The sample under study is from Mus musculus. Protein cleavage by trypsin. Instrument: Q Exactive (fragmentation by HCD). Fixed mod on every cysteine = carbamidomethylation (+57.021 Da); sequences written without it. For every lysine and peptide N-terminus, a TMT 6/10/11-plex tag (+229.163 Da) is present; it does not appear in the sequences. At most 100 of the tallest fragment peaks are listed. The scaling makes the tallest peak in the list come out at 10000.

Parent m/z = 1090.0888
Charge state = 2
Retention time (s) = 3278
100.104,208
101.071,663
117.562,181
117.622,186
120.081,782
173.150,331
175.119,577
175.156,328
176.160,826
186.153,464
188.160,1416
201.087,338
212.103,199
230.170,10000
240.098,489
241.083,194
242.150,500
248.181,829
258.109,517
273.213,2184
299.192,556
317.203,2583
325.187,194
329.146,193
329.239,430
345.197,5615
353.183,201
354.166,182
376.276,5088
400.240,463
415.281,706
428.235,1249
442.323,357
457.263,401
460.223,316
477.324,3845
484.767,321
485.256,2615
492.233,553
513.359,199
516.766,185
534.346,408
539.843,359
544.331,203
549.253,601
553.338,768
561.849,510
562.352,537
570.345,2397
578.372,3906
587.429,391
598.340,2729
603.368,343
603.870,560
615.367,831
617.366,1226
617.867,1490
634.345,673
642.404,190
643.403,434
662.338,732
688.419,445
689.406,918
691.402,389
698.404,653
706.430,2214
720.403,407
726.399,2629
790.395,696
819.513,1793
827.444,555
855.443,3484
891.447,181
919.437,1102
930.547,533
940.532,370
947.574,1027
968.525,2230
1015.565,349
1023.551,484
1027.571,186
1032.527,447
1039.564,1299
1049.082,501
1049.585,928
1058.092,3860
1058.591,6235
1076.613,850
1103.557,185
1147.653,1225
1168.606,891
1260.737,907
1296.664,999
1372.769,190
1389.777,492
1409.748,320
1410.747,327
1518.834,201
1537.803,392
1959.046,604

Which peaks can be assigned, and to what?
[(376.28, "y1+"), (477.32, "y2+"), (578.37, "y3+"), (706.43, "y4+"), (819.51, "y5+"), (947.57, "y6+"), (1076.61, "y7+"), (1147.65, "y8+"), (1260.74, "y9+"), (1389.78, "y10+"), (345.20, "b1+"), (492.23, "b2+"), (549.25, "b3+"), (662.34, "b4+"), (790.40, "b5+"), (919.44, "b6+"), (1032.53, "b7+"), (1103.56, "b8+"), (688.42, "y4-H2O+"), (689.41, "y4-NH3+"), (930.55, "y6-NH3+"), (428.24, "b2-CH4SO+"), (485.26, "b3-CH4SO+"), (598.34, "b4-CH4SO+"), (726.40, "b5-CH4SO+"), (855.44, "b6-CH4SO+"), (968.53, "b7-CH4SO+"), (1039.56, "b8-CH4SO+"), (1168.61, "b9-CH4SO+"), (1296.66, "b10-CH4SO+"), (1409.75, "b11-CH4SO+"), (1537.80, "b12-CH4SO+"), (317.20, "a1+"), (634.35, "a4+"), (891.45, "a6+"), (1058.09, "p-CH4SO++"), (329.15, "internal AEQ"), (101.07, "Q immonium"), (230.17, "whole tag"), (1058.59, "p-CH4SO++ isotope"), (1410.75, "b11-CH4SO+ isotope")]

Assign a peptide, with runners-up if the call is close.
DM[+15.9949]GLQELAEQLQTTK [confident, 99%]

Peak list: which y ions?
y1, y2, y3, y4, y5, y6, y7, y8, y9 and y10.

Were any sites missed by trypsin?
Missed sites: 0.

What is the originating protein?
Apoptosis-associated speck-like protein containing a CARD (Pycard, Q9EPB4), residues 75 to 89.